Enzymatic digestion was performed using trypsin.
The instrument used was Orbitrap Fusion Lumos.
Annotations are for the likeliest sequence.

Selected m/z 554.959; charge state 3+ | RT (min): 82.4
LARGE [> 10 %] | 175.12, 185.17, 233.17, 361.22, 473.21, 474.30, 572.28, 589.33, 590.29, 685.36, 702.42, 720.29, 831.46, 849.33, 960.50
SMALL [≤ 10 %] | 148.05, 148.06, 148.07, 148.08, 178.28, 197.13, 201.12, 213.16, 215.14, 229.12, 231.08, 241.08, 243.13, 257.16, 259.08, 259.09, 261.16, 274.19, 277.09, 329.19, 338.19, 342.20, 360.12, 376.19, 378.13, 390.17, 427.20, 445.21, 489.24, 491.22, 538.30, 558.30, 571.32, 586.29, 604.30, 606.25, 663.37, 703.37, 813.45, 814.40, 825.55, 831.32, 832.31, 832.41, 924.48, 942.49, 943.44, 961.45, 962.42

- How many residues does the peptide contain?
  14 residues in total.

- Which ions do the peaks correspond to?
  175.12 [y1+], 274.19 [y2+], 361.22 [y3+], 474.30 [y4+], 589.33 [y5+], 702.42 [y6+], 831.46 [y7+], 960.50 [y8+], 213.16 [b2+], 342.20 [b3+], 489.24 [b4+], 590.29 [b5+], 703.37 [b6+], 832.41 [b7+], 961.45 [b8+], 257.16 [y2-NH3+], 571.32 [y5-H2O+], 813.45 [y7-H2O+], 942.49 [y8-H2O+], 572.28 [b5-H2O+], 685.36 [b6-H2O+], 814.40 [b7-H2O+], 943.44 [b8-H2O+], 185.17 [a2+], 197.13 [TI-H2O internal], 201.12 [LS internal], 215.14 [TI internal], 229.12 [LD internal], 241.08 [EE-H2O internal], 243.13 [LE internal], 259.08 [EM(+15.99)-H2O internal], 259.09 [EE internal], 277.09 [EM(+15.99) internal], 360.12 [EM(+15.99)T-H2O internal], 378.13 [EM(+15.99)T internal], 390.17 [LEM(+15.99) internal], 491.22 [LEM(+15.99)T internal]

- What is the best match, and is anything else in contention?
  VLEM(+15.99)TIEELDLSVR
Estimated probability: 99%

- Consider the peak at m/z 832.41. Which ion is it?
  m/z 832.41 is b7+: the first 7 residues (VLEMTIE), charge 1+.